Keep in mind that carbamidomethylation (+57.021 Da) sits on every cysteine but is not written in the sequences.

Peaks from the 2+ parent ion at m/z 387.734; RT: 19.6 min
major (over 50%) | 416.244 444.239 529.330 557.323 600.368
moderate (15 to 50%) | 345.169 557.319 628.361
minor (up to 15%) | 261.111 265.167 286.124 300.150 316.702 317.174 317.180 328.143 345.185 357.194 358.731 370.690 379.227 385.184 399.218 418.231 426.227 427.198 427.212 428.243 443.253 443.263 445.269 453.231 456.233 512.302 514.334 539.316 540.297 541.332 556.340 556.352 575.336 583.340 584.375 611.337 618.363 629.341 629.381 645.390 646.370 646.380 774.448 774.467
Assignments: 618.363 y6, 345.169 b3, 444.239 b4, 557.323 b5, 628.361 b6, 328.143 b3-NH3, 426.227 b4-H2O, 427.212 b4-NH3, 539.316 b5-H2O, 540.297 b5-NH3, 611.337 b6-NH3, 317.174 a3, 416.244 a4, 529.330 a5, 600.368 a6, 379.227 precursor-NH3 2+, 774.467 precursor
Interpretation: RGMVIAK
Certainty: fairly confident
Modifications: none
Elemental formula: C33H63N11O8S
Monoisotopic mass: 773.4582 Da
Cleavages seen: 5 of 6
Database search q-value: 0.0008
Taxon: Chryseobacterium nematophagum
Residues the ladder does not order: G2-M3

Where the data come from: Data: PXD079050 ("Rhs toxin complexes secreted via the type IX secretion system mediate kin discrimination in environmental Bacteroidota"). The sample was taken from Chryseobacterium nematophagum. The sample: material: culture supernatant (secreted proteins); time: overnight culture; extract: TCA precipitation. The proteins were cleaved with trypsin. Data were collected on timsTOF HT.